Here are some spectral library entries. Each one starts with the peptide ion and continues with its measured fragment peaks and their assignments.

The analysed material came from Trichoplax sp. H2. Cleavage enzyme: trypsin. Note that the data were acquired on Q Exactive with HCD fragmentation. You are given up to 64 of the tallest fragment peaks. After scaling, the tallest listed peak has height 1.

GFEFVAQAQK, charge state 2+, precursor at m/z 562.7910
80.581	0.032,
84.045	0.048 "immonium E-H2O",
84.081	0.245 "immonium K-NH3",
86.097	1.000,
96.753	0.079,
96.759	0.127,
102.055	0.067 "immonium E",
110.072	0.040,
120.081	0.508 "immonium F",
124.298	0.034,
129.102	0.317 "y1-H2O",
130.086	0.070 "y1-NH3",
136.076	0.501,
147.113	0.231 "y1",
173.127	0.048,
175.119	0.195,
177.102	0.597 "a2",
187.107	0.042,
199.181	0.234,
205.097	0.258 "b2",
208.377	0.036,
219.150	0.040,
246.087	0.041,
249.159	0.354,
257.161	0.034 "y2-H2O",
270.159	0.033,
277.117	0.040,
283.480	0.034,
334.138	0.075 "b3",
346.210	0.118 "y3",
364.232	0.189,
462.228	0.043,
475.001	0.047,
545.302	0.178 "y5",
644.371	0.070 "y6",
655.383	0.041,
733.505	0.036,
769.716	0.041,
791.437	0.139 "y7"
Certainty: confident, 99%